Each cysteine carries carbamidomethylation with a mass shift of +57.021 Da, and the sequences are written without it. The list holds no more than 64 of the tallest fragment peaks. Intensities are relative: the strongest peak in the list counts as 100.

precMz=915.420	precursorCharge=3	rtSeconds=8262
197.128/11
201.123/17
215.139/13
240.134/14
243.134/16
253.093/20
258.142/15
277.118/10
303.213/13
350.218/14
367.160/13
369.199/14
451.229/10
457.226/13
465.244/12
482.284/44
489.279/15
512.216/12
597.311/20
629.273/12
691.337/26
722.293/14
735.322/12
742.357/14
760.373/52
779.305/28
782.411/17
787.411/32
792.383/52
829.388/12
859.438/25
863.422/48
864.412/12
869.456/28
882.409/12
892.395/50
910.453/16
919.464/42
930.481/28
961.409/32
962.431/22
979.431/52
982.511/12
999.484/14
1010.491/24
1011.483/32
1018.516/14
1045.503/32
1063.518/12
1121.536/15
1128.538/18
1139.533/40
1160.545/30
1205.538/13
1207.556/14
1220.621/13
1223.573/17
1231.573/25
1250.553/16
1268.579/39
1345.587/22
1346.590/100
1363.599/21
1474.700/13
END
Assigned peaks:
303.21,y_2+
489.28,y_4+
691.34,y_6+
792.38,y_7+
863.42,y_8+
1010.49,y_9+
1139.53,y_10+
1268.58,y_11+
722.29,b_6+
779.31,b_7+
892.40,b_8+
979.43,b_9+
1205.54,b_11+
1363.60,b_13+
1121.54,y_10-H2O+
1250.55,y_11-H2O+
961.41,b_9-H2O+
1345.59,b_13-H2O+
197.13,a_2+
201.12,int. IS
215.14,int. TL
243.13,int. LE
277.12,int. EF
Interpretation: [Gln->pyro-Glu]-QLCAEHGISPEGTLEEFATSDADRK (prob. 99%)
PTMs: cyclisation to pyroglutamate on the N-terminus | Elemental formula: C115H178N32O44S | Calculated monoisotopic mass: 2743.2395 Da | Explained intensity: 40% | Bonds covered: 14 of 24 | Source protein: Tubulin gamma chain (A0A3Q0KEB3)

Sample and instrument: Organism: Schistosoma mansoni. Recorded for this sample: material: male head; time: adult, 45 days after mouse infection; sex: male. Proteins were proteolysed with trypsin.